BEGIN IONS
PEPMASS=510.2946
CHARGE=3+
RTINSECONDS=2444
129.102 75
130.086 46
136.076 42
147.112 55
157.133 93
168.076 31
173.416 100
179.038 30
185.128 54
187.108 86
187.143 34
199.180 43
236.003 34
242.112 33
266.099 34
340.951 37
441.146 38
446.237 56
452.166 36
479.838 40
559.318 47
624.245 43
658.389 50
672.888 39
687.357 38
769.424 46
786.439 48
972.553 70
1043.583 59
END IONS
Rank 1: LASTIAK(cm)QVLNGQK
Match confidence: 75%
Other possibilities: none of these, 25%
Precursor neutral mass: 1527.862 Da
Explained peaks: 147.112 [y1], 446.237 [y4], 559.318 [y5], 658.389 [y6], 786.439 [y7], 972.553 [y8], 1043.583 [y9], 672.888 [y12++], 185.128 [b2], 129.102 [y1-H2O], 130.086 [y1-NH3], 769.424 [y7-NH3], 157.133 [a2]

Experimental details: Taxon: Saccharomyces cerevisiae. Asc1-3xFLAG yeast in YPD at 25°C, heat shocked 1 h at 42°C; glass-bead lysis; anti-FLAG M2 bead IP; in-gel trypsin digest; C18 nanoLC with 2-35% acetonitrile gradient; Orbitrap Fusion MS/MS. Proteins were subjected to digestion with trypsin. The instrument used was Orbitrap Fusion.